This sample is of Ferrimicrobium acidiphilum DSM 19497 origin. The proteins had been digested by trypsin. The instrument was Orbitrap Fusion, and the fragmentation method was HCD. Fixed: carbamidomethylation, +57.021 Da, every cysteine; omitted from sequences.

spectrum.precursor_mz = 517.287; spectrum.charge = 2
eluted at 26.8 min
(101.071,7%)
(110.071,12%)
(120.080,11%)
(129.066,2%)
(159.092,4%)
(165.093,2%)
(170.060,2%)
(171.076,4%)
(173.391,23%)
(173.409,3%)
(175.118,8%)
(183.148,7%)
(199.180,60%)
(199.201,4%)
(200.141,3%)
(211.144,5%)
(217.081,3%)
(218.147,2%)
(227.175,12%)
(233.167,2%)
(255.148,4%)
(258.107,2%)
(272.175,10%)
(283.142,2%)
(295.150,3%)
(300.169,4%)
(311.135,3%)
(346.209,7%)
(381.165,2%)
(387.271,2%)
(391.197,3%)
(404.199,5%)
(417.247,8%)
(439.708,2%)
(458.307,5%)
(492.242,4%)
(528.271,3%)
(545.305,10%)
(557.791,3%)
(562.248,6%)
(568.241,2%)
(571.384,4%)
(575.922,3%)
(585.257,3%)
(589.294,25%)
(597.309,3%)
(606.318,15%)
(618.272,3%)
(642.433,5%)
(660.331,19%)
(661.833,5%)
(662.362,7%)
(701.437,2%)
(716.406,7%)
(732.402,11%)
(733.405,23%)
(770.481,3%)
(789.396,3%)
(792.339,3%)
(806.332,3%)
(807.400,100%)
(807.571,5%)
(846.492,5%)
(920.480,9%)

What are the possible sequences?
LIFDQAGAAK
Estimated probability: 0.99

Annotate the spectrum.
y8 at 807.40; a2 at 199.18; y7 at 660.33; b2 at 227.18; Imm-F at 120.08; y6 at 545.31; y9 at 920.48; y5 at 417.25; y4 at 346.21; Imm-Q at 101.07; y8 2+ at 404.20; y2-H2O at 200.14; y8-H2O at 789.40; internal AG at 129.07; y2 at 218.15

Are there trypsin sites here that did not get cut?
None present.

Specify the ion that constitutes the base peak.
Assignment for m/z 807.400: y8, i.e. the last 8 residues (FDQAGAAK), charge 1+.

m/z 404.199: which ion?
m/z 404.199 is identified as y8 2+, representing the last 8 residues (FDQAGAAK), charge 2+.

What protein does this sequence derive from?
Protein translocase subunit SecY (secY, A0A0D8FYR4), residues 208 to 217.